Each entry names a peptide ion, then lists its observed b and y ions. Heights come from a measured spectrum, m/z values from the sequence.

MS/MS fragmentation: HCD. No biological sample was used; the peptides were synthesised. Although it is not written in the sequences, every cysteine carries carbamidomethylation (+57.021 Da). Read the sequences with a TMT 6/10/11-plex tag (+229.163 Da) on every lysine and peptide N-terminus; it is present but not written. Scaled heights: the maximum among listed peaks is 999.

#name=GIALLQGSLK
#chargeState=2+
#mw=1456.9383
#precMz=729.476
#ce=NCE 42
idx|MZ|rel_int|label
1|471.313|999|b3
2|584.397|759|b4
3|400.276|609|b2
4|376.276|579|y1
5|287.192|539|b1
6|633.413|360|y4
7|697.481|280|b5
8|761.472|200|y5
9|874.556|170|y6
10|825.540|160|b6
11|489.360|150|y2
12|576.392|120|y3
13|969.593|90|b8
14|882.561|70|b7
15|1058.677|70|y8
16|987.640|60|y7
17|1171.761|20|y9
18|1082.677|10|b9

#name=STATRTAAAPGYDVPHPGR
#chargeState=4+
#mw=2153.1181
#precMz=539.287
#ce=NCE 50
idx|MZ|rel_int|label
1|329.193|999|y3
2|175.119|659|y1
3|563.305|460|y5
4|495.283|270|b8(2+)
5|530.801|250|b9(2+)
6|607.838|200|b11(2+)
7|466.252|180|y4
8|459.764|140|b7(2+)
9|233.630|120|y4(2+)
10|489.287|100|b3
11|317.202|90|b1
12|746.883|90|b13(2+)
13|232.140|80|y2
14|579.327|80|b10(2+)
15|590.335|80|b4
16|662.373|80|y6
17|373.722|70|b5(2+)
18|418.250|60|b2
19|989.558|60|b8
20|689.370|40|b12(2+)
21|1060.595|40|b9
22|424.245|30|b6(2+)
23|282.156|20|y5(2+)
24|389.196|20|y11(3+)
25|777.400|20|y7
26|796.418|20|b14(2+)

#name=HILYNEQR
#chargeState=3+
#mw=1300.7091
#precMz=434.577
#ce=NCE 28
idx|MZ|rel_int|label
1|367.229|999|b1
2|480.313|929|b2
3|709.326|709|y5
4|546.263|500|y4
5|593.397|310|b3
6|303.178|200|y2
7|297.202|160|b3(2+)
8|240.660|150|b2(2+)
9|432.220|140|y3
10|822.410|130|y6
11|175.119|70|y1
12|184.118|50|b1(2+)
13|355.167|40|y5(2+)
14|435.755|40|b5(2+)
15|378.734|30|b4(2+)
16|411.709|20|y6(2+)
17|500.277|20|b6(2+)
18|756.461|20|b4

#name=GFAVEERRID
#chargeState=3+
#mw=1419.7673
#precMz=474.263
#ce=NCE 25
idx|MZ|rel_int|label
1|344.690|999|y5(2+)
2|733.408|270|b5
3|280.169|240|y4(2+)
4|505.297|200|b3
5|604.366|60|b4
6|862.451|60|b6
7|509.780|30|b7(2+)
8|134.045|20|y1
9|403.230|20|y3
10|587.830|20|b8(2+)
11|409.212|10|y6(2+)

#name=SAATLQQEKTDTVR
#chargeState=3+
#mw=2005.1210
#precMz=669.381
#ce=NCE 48
idx|MZ|rel_int|label
1|175.119|999|y1
2|375.235|849|y3
3|459.276|719|b3
4|560.324|699|b4
5|388.239|599|b2
6|317.202|500|b1
7|274.187|170|y2
8|673.408|170|b5
9|801.467|100|b6
10|490.262|90|y4
11|591.310|70|y5
12|774.433|30|y11(2+)
13|816.454|30|b11(2+)
14|929.525|30|b7
15|1058.568|30|b8
16|474.787|20|y6(2+)
17|948.568|20|y6
18|1077.610|10|y7
19|1205.669|10|y8
20|1333.727|10|y9